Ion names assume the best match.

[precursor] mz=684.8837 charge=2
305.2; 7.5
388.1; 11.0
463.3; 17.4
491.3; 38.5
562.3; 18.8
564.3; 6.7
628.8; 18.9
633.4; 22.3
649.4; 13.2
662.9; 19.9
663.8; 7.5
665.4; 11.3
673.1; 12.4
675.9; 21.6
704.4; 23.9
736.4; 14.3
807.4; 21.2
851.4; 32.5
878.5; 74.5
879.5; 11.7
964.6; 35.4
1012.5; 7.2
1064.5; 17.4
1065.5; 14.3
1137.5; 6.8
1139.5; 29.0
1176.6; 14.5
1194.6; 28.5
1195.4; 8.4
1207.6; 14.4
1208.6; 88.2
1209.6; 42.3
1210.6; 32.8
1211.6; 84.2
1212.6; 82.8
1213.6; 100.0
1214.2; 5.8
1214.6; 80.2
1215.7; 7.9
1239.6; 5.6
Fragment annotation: 665.4: y5; 736.4: y6; 807.4: y7; 878.5: y8; 491.3: b1; 562.3: b2; 633.4: b3; 704.4: b4; 851.4: b5; 964.6: b6; 1194.6: b8; 388.1: y3-NH3; 1176.6: b8-H2O; 463.3: a1; 675.9: parent-H2O++; 879.5: y8 isotope; 1195.4: b8 isotope
Best match: [+304.2071]-WAAAFITER (confident)
Precursor mass error: +0.5 ppm
Backbone bonds with an ion: 7 of 8
From protein: Mycothiol-dependent maleylpyruvate isomerase metal-binding domain-containing protein (KY5_0860, A0A291Q2Y7)
Residues: 54-62
Protein's organism: Streptomyces formicae
Observed mass: 1367.753 Da
Order not shown by the fragments: T7-E8

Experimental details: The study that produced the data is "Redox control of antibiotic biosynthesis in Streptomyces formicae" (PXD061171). Sample from Streptomyces formicae. Proteins were digested with trypsin. Instrument used: Orbitrap Eclipse. Fragmentation used: CID. Fragments were measured at unit resolution, so match them within 0.5 m/z.